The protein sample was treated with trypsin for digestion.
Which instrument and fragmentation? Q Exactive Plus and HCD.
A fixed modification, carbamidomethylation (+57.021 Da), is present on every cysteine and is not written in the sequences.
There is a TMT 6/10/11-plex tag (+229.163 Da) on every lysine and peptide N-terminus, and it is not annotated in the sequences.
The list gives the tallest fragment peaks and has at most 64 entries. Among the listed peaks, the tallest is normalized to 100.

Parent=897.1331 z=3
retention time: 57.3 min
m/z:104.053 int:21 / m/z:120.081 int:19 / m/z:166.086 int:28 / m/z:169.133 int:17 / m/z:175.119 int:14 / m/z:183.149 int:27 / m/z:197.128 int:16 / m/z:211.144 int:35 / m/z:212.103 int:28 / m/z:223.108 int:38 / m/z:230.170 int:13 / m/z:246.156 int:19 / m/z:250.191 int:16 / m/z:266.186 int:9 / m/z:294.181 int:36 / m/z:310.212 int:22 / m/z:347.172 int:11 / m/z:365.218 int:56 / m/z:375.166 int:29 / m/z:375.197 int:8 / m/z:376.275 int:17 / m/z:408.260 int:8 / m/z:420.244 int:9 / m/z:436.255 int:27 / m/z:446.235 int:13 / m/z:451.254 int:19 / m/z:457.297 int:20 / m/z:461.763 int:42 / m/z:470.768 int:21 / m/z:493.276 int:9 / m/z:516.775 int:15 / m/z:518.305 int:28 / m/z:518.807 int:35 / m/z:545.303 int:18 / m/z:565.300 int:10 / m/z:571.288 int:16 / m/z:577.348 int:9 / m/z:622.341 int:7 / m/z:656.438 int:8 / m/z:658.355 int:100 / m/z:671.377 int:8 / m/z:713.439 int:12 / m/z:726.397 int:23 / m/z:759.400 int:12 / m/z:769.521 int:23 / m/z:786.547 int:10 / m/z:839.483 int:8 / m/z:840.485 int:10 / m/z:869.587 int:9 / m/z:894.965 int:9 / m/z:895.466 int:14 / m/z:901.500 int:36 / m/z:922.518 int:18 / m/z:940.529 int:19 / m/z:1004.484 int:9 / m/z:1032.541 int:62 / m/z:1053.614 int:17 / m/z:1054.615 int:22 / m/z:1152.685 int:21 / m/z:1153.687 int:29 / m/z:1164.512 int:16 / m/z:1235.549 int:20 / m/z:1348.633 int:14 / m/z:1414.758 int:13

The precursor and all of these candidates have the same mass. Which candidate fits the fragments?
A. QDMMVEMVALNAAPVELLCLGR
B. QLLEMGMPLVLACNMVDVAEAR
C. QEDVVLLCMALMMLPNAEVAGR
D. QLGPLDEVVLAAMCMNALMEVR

(B)

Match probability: 99%
Marked peaks: 175.119 -> y1; 246.156 -> y2; 375.197 -> y3; 446.235 -> y4; 545.303 -> y5; 759.400 -> y7; 1004.484 -> y9; 1164.512 -> y10; 1235.549 -> y11; 1348.633 -> y12; 713.439 -> b4; 901.500 -> b6; 1032.541 -> b7; 310.212 -> internal PLV; 104.053 -> immonium M; 230.170 -> tag ion